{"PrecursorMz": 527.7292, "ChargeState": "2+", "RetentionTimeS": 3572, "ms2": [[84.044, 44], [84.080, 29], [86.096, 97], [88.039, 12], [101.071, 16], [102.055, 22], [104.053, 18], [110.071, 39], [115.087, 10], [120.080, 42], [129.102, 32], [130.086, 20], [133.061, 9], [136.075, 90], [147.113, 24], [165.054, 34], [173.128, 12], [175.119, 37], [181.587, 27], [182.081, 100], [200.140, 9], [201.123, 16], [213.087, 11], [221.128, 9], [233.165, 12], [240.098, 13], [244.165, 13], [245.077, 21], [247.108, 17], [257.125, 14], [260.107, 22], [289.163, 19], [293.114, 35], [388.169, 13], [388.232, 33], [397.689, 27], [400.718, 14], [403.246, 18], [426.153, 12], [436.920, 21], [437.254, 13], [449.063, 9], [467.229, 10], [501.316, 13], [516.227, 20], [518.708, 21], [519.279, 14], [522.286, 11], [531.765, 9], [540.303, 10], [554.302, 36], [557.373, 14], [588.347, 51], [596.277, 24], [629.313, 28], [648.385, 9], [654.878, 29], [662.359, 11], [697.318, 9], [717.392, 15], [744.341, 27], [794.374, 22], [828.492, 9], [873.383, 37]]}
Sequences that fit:
- MQQQLDEY [98%]
PTMs: none; Elemental formula: C44H67N11O17S; Calculated monoisotopic mass: 1053.4437 Da; Explained intensity: 39%; Cleavages seen: 6 of 7; Neutral mass: 1053.444 Da; Peptide ends: one end was not made by the enzyme
Interpreted peaks: 182.081: y1, 426.153: y3, 260.107: b2, 388.169: b3, 516.227: b4, 629.313: b5, 744.341: b6, 873.383: b7, 293.114: y2-H2O, 84.044: immonium E-H2O, 86.096: immonium L/I, 88.039: immonium D, 101.071: immonium Q, 102.055: immonium E, 104.053: immonium M, 136.075: immonium Y

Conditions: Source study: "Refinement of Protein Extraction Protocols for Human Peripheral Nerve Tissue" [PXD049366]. In terms of species, the sample is from Homo sapiens. Sample conditions: material: sural nerve tissue, fresh frozen; extract: RIPA buffer then 8 M urea, Bullet Blender; dose: 4700 µg tissue. Proteins were proteolysed with trypsin. Note that the data were acquired on Orbitrap Eclipse with HCD fragmentation.